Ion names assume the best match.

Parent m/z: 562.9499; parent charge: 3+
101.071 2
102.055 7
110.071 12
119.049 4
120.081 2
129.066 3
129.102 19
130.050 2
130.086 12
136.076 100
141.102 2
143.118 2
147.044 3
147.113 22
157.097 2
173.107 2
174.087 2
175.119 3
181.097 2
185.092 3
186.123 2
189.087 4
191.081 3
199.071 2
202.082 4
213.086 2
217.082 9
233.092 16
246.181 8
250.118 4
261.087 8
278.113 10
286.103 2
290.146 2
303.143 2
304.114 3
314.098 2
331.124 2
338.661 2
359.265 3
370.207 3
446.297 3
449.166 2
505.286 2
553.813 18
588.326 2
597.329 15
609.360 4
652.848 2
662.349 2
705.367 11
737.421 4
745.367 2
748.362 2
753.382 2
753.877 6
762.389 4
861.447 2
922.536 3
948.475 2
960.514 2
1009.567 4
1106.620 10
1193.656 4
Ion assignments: imm Y = 136.076, y1 = 147.113, y1-18 = 129.102, y9^2 = 553.813, y10^2 = 597.329, y1-17 = 130.086, y12^2 = 705.367, b2 = 278.113, y9 = 1106.620, internal SE = 217.082, b2-17 = 261.087, y2 = 246.181, imm E = 102.055, y13-17^2 = 753.877, a2 = 250.118, y10 = 1193.656, y13^2 = 762.389, internal NS = 202.082, y6 = 737.421, y5 = 609.360, y8 = 1009.567, internal SE-28 = 189.087, y4 = 446.297, internal PSK[Carbamidomethyl] = 370.207, internal SES = 304.114, internal SP = 185.092, y3 = 359.265, y7 = 922.536, y8^2 = 505.286, internal NSE = 331.124, y11-18^2 = 652.848, y10-18^2 = 588.326, internal SE-18 = 199.071, y13-18^2 = 753.382, internal NS-28 = 174.087, internal PSK[Carbamidomethyl]QYS = 748.362, internal SP-28 = 157.097, imm Q = 101.071, internal SES-18 = 286.103
Assignment: YNSESPSK[Carbamidomethyl]QYSLVK
Certainty: 0.90
PTMs: carbamidomethylation on K8; Chemical formula: C74H115N19O26; Monoisotopic mass: 1685.8261 Da; Error: +1.1 ppm; Bonds covered: 12 of 13; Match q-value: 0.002; Neutral mass: 1685.828 Da; Order not shown by the fragments: S3-E4

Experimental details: The proteins underwent trypsin digestion. Spectra from Q Exactive HF-X.